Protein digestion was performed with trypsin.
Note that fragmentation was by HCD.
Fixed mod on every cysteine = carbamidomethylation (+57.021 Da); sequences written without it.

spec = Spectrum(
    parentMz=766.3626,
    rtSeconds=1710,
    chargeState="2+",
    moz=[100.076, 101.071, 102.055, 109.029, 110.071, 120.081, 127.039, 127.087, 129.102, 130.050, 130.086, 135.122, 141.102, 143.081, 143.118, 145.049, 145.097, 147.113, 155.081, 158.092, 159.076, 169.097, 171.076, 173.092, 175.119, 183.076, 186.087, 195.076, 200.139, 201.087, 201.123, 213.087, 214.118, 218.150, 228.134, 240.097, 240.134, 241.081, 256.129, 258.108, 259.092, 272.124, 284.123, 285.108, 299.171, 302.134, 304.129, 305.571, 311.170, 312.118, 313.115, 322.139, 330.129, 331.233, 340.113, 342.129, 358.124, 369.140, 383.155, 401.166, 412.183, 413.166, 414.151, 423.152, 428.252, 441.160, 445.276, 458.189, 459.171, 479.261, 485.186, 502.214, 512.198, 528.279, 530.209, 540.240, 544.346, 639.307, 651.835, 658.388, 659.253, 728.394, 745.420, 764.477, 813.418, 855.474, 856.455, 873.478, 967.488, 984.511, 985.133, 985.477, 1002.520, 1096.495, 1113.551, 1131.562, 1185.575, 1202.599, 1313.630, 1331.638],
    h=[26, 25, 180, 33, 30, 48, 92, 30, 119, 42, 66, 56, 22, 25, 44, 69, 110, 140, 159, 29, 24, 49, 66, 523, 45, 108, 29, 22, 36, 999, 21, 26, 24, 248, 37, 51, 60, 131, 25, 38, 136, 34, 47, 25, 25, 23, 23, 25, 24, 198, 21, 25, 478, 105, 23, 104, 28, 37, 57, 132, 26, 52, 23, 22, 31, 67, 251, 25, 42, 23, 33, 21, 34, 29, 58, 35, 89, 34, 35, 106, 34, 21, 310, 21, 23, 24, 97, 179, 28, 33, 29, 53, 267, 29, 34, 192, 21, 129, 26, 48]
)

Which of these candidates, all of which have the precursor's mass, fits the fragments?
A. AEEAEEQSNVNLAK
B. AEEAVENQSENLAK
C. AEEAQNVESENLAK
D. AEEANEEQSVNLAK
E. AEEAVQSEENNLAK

AEEAEEQSNVNLAK, choice A.

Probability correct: 0.99
Peak identities: y1 147.113; y2 218.150; y3 331.233; y4 445.276; y5 544.346; y6 658.388; y7 745.420; y8 873.478; y9 1002.520; y10 1131.562; y11 1202.599; y12 1331.638; b2 201.087; b3 330.129; b4 401.166; b5 530.209; b6 659.253; y1-H2O 129.102; y1-NH3 130.086; y2-H2O 200.139; y2-NH3 201.123; y4-NH3 428.252; y7-NH3 728.394; y8-H2O 855.474; y8-NH3 856.455; y9-H2O 984.511; y10-H2O 1113.551; y11-NH3 1185.575; y12-H2O 1313.630; b2-H2O 183.076; b3-H2O 312.118; b4-H2O 383.155; b5-H2O 512.198; a2 173.092; a3 302.134; a5 502.214; internal-NV 214.118; internal-NL 228.134; internal-EQ-H2O 240.097; internal-EE-H2O 241.081; internal-EQ 258.108; internal-EE 259.092; internal-NLA 299.171; internal-AEEQ 458.189; internal-EEAE 459.171; imm. Q 101.071; imm. E 102.055